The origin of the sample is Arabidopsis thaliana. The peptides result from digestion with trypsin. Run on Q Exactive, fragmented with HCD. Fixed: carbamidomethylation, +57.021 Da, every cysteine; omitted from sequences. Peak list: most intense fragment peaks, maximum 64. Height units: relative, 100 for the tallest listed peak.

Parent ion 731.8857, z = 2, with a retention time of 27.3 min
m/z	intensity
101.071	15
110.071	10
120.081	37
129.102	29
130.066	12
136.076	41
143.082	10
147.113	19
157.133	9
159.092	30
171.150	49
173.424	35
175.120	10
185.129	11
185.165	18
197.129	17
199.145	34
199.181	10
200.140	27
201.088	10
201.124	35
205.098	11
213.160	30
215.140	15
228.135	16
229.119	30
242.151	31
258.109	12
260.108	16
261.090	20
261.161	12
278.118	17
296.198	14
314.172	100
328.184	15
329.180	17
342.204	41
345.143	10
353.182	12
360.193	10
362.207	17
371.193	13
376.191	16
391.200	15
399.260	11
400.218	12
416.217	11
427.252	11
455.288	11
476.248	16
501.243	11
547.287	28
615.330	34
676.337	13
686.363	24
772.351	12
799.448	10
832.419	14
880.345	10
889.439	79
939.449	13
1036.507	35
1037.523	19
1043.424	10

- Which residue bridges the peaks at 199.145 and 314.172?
  With a residue mass of 115.027, aspartate (D) matches the gap of 115.027.

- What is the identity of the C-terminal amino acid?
  K, lysine.

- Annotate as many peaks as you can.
  147.11 -> y1 +K; 362.21 -> y3 +SQ; 476.25 -> y4 +N; 547.29 -> y5 +A; 832.42 -> y8 +VGE; 889.44 -> y9 +G; 1036.51 -> y10 +F; 199.15 -> b2 +VV; 314.17 -> b3 +D; 427.25 -> b4 +L; 129.10 -> y1-H2O; 171.15 -> a2; 399.26 -> a4; 258.11 -> internal GEA; 376.19 -> internal DLF; 101.07 -> Imm-Q; 120.08 -> Imm-F

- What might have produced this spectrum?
  VVDLFGVGEANSQK
Assignment confidence: 99%
Lower-ranked matches: nothing close

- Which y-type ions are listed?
  y1, y3, y4, y5, y8, y9 and y10.

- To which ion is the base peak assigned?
  m/z 314.172 = b3; the first 3 residues (VVD), charge 1+.

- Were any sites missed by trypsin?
  No site was missed.

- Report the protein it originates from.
  Dual specificity protein phosphatase 1B (DSPTP1B, Q9M8K7), residues 4 to 17 (other genes whose proteins hold it: 2).